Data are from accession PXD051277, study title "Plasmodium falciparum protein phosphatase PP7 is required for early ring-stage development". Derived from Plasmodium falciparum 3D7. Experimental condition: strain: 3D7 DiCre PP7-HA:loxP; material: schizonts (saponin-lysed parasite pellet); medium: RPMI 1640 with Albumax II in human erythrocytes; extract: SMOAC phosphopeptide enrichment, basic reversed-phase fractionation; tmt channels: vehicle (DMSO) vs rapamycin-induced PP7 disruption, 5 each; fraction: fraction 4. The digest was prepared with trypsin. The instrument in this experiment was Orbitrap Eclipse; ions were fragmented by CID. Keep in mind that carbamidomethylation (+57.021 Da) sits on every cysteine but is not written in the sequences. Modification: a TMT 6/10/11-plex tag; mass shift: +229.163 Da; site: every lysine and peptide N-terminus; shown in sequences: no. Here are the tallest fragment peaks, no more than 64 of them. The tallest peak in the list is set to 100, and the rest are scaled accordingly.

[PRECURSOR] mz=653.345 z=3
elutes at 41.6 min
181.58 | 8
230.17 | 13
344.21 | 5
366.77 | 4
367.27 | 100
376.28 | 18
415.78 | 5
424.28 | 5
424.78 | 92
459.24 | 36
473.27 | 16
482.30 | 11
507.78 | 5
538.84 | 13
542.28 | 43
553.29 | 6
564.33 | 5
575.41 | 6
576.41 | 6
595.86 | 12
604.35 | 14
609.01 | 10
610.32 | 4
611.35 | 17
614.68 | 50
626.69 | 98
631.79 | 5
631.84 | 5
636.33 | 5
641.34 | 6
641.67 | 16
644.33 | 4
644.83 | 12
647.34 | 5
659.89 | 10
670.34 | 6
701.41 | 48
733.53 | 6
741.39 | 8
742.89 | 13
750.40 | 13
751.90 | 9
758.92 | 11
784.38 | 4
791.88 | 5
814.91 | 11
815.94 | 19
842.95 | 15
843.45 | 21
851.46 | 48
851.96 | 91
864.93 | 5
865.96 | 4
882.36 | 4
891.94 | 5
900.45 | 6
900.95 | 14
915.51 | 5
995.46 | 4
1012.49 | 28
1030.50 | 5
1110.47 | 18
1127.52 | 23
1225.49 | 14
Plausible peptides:
- NDT[Phospho]QNLDDKK, probability 99%
Formula: C71[13C]12H140N18[15N]3O30P | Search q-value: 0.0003 | Species: Plasmodium falciparum | Order not fixed by the main ion series: none
Peak labels:
376.28,y1
733.53,y2
367.27,y2++
424.78,y3++
482.30,y4++
538.84,y5++
595.86,y6++
659.89,y7++
750.40,y8++
344.21,b1
459.24,b2
882.36,b5
1110.47,b7
1225.49,b8
791.88,b9++
415.78,y3-H2O++
701.41,y8-H3PO4++
741.39,y8-H2O++
758.92,y9-H3PO4++
542.28,b3-H3PO4
670.34,b4-H3PO4
784.38,b5-H3PO4
1012.49,b7-H3PO4
1127.52,b8-H3PO4
742.89,b9-H3PO4++
647.34,parent-H2O+++
230.17,cleaved tag